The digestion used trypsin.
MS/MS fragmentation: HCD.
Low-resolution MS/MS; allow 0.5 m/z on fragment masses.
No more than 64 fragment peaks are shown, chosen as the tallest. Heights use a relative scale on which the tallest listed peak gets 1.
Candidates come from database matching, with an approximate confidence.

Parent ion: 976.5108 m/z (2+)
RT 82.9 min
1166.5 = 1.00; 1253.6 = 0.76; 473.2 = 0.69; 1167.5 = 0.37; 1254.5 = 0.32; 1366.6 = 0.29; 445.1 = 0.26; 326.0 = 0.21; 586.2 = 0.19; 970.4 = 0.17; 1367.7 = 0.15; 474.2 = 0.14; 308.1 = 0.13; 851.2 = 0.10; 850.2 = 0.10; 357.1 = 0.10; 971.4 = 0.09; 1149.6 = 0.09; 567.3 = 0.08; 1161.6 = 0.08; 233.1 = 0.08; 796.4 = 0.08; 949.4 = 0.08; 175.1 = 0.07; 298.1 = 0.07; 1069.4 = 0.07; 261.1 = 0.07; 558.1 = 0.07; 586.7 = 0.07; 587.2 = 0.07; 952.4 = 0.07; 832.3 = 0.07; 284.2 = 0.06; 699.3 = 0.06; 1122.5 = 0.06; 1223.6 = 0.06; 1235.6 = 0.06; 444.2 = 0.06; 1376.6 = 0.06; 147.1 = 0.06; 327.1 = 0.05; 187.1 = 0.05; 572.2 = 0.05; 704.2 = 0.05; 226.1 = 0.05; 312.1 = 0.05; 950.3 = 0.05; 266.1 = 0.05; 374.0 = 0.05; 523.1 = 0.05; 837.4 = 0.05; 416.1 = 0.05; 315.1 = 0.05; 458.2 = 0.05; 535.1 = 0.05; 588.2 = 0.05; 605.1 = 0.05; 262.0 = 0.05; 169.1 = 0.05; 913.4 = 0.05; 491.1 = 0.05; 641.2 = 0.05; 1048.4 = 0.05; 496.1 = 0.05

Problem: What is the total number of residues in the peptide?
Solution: Residue count: 18.

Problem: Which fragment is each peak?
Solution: y11 at 1166.5; y12 at 1253.6; b4 at 473.2; y11 isotope at 1167.5; y12 isotope at 1254.5; y13 at 1366.6; a4 at 445.1; b3 at 326.0; b5 at 586.2; y9 at 970.4; b4 isotope at 474.2; b3-H2O at 308.1; y9 isotope at 971.4; y11-NH3 at 1149.6; y5 at 567.3; y7 at 796.4; y1 at 175.1; a3 at 298.1; y9-H2O at 952.4; b6 at 699.3; y12-H2O at 1235.6; y4 at 496.1

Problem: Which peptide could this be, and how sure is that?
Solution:
1. [Gln->pyro-Glu]-QTIFLLSPVSSTQAGTYR - 99%

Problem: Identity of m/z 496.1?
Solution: You are looking at y4 at m/z 496.1, which corresponds to the last 4 residues (GTYR), charge 1+.

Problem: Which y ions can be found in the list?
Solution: y1, y4, y5, y7, y9, y11, y12 and y13.

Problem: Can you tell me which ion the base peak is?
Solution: m/z 1166.5 is y11: the last 11 residues (PVSSTQAGTYR), charge 1+.

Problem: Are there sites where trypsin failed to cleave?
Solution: Missed sites: 0.